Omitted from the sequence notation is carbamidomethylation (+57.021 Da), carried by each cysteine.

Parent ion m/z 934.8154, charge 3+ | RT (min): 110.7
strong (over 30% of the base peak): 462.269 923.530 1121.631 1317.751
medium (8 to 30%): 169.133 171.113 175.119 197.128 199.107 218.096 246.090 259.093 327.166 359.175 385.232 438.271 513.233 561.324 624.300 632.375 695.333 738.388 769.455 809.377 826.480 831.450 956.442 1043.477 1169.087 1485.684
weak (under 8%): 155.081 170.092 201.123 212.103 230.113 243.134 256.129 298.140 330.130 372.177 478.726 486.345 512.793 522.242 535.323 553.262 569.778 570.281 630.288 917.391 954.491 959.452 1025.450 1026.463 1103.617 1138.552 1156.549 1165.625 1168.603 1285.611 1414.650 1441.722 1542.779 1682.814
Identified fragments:
| m/z | ion |
|---|---|
| 175.119 | y1 +R |
| 486.345 | y4 +VLV |
| 769.455 | y7 +PGE |
| 385.232 | y7²⁺ |
| 826.480 | y8 +G |
| 923.530 | y9 +P |
| 462.269 | y9²⁺ |
| 512.793 | y10²⁺ +T |
| 1121.631 | y11 +P |
| 561.324 | y11²⁺ |
| 1317.751 | y13 +PV |
| 199.107 | b2 +PT |
| 256.129 | b3 +G |
| 327.166 | b4 +A |
| 553.262 | b6 +PE |
| 624.300 | b7 +A |
| 695.333 | b8 +A |
| 809.377 | b9 +N |
| 956.442 | b10 +F |
| 1043.477 | b11 +S |
| 1285.611 | b13 +LE |
| 1414.650 | b14 +E |
| 1485.684 | b15 +A |
| 1103.617 | y11-H2O |
| 1138.552 | b12-H2O |
| 171.113 | a2 |
| 155.081 | internal-PG |
| 169.133 | internal-PV-CO |
| 197.128 | internal-PV |
| 201.123 | internal-SL |
| 212.103 | internal-GPG |
| 230.113 | internal-TGA |
| 243.134 | internal-LE |
| 259.093 | internal-EE |
| 298.140 | internal-APE |
| 330.130 | internal-EEA |
| 372.177 | internal-LEE |
| 630.288 | internal-PEAANF |
Peptide: PTGAPEAANFSLEEAPVPTPGPGEVLVR
Posterior probability: 99%
Intensity explained: 73%; Bonds covered: 19 of 27; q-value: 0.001; Taxon: Ruegeria pomeroyi; Precursor neutral mass: 2801.424 Da

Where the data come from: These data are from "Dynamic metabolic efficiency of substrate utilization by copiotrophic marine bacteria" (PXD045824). The study's record names Alteromonas macleodii and Ruegeria pomeroyi DSS-3. Proteins were subjected to digestion with trypsin. Note that the instrument was Orbitrap Fusion.